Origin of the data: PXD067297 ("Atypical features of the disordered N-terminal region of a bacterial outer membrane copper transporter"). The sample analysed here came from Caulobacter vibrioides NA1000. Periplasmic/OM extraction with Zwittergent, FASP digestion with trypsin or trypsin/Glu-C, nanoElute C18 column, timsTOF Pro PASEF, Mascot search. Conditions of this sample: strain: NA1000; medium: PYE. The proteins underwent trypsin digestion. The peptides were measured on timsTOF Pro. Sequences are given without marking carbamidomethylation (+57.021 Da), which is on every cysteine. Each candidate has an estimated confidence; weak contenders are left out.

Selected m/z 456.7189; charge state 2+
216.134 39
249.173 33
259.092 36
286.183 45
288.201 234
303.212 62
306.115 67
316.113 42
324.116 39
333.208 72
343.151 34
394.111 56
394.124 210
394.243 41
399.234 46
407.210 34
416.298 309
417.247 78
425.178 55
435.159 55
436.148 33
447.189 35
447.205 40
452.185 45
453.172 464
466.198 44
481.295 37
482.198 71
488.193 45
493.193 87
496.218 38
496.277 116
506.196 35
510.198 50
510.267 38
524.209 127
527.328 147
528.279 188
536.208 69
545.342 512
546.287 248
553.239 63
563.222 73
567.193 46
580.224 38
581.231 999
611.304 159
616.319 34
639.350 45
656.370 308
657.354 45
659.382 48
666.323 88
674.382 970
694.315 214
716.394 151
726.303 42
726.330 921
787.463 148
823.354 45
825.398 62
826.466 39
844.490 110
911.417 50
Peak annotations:
726.330  y6+
611.304  y5+
496.277  y4+
825.398  y7+
216.134  y2-H2O+
580.224  b5+
Top hit: SVDDYVSK, high
PTMs: none; Formula: C39H61N9O16; Monoisotopic mass: 911.4236 Da; Bonds covered: 5 of 7; Organism: Caulobacter vibrioides; Stretches of unproven order: V6-K8
Probable co-eluting peptide: HADEAGLEEIRK/3 at m/z 456.57, with y2+ 303.212, y3+ 416.298, b4+ 453.172, b5+ 524.209, y4+ 545.342, b6+ 581.231, y5+ 674.382, b7+ 694.315, y6+ 787.463, b8+ 823.354, y7+ 844.490